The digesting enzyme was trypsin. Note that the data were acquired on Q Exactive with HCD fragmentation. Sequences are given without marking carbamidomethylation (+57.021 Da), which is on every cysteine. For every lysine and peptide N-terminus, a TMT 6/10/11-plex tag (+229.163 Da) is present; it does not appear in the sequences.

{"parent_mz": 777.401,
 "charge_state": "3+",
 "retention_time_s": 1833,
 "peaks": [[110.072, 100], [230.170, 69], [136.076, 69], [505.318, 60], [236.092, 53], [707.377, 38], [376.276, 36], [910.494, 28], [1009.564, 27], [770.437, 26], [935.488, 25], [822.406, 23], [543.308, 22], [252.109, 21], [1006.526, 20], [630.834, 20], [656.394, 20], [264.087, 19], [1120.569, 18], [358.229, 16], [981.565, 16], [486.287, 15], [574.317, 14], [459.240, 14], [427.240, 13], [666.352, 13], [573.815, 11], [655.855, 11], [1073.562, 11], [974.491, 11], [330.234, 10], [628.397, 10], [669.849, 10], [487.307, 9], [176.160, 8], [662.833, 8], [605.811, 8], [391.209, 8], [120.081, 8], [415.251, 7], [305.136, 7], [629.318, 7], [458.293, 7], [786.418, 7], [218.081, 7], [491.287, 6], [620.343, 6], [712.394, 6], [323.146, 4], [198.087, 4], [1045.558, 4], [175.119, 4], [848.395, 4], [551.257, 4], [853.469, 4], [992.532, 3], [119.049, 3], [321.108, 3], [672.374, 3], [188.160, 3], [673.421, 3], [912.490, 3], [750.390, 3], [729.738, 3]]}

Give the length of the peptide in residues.
18 residues long.

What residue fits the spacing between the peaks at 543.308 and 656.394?
Spacing 113.086 -> leucine or isoleucine (L/I), residue mass 113.084.

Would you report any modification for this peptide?
Yes, oxidation on M7.

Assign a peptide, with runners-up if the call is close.
QGAGLNM(+15.99)GVHNALDSDEK - 99%

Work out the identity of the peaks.
110.072 immonium H | 230.170 whole tag | 505.318 y2 | 707.377 y4 | 376.276 y1 | 910.494 b8-CH4SO | 1009.564 b9-CH4SO | 770.437 b6 | 935.488 y6 | 822.406 y5 | 543.308 b4 | 252.109 int(HN) | 1006.526 y7 | 656.394 b5 | 1120.569 y8 | 358.229 b1 | 486.287 b3 | 459.240 y6-H2O++ | 1073.562 b9 | 974.491 b8 | 330.234 a1 | 628.397 a5 | 669.849 y10-H2O++ | 487.307 y2-H2O | 662.833 b11++ | 605.811 b10++ | 415.251 b2 | 629.318 y9++ | 458.293 a3 | 620.343 y3 | 323.146 int(HNA) | 853.469 b7-CH4SO

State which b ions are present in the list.
b1, b2, b3, b4, b5, b6, b8, b9, b10 and b11.